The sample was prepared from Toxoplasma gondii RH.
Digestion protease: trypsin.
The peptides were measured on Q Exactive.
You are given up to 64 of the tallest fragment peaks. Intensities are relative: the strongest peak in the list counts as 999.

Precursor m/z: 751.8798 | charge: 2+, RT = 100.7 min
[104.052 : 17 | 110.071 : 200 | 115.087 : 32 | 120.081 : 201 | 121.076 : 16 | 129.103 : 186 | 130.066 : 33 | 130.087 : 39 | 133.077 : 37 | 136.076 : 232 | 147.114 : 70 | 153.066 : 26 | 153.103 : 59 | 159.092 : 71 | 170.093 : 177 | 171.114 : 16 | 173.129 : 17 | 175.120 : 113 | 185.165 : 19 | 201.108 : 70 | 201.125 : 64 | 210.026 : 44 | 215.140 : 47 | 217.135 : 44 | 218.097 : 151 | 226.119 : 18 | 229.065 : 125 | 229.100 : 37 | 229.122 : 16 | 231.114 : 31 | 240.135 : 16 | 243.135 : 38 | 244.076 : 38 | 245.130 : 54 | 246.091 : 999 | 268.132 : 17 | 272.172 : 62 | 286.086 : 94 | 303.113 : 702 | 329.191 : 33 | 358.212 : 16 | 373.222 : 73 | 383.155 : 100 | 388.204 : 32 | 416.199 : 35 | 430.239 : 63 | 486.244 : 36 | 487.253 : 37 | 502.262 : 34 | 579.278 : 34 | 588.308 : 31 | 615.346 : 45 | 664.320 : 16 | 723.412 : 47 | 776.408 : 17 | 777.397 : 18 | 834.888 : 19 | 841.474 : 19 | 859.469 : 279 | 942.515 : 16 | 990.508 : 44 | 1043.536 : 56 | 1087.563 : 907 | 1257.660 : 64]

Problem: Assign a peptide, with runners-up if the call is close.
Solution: NMGLPMPFLETPR
P(correct): 0.99
Next best: none in contention

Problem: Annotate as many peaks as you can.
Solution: b2 246.091; y9 1087.563; b3 303.113; y7 859.469; imm. F 120.081; a2 218.097; b2-NH3 229.065; y1 175.120; b3-NH3 286.086; y3 373.222; int. PM-CO 201.108; y11 1257.660; y7 2+ 430.239; y2 272.172; int. PF 245.130; int. LE-CO 215.140; y5 615.346; int. PF-CO 217.135; y8 990.508; int. LE 243.135; int. PFLE 487.253; int. PM 229.100; b4 416.199; y4 502.262; a4 388.204; int. PFLET 588.308; imm. M 104.052; int. GL 171.114; int. PFL 358.212

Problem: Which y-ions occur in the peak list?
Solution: y1, y2, y3, y4, y5, y7, y8, y9 and y11.

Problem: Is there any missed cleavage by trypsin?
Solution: Missed cleavages: none.

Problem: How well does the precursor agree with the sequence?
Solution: The calculated m/z is 751.8783, so the error is +1.9 ppm.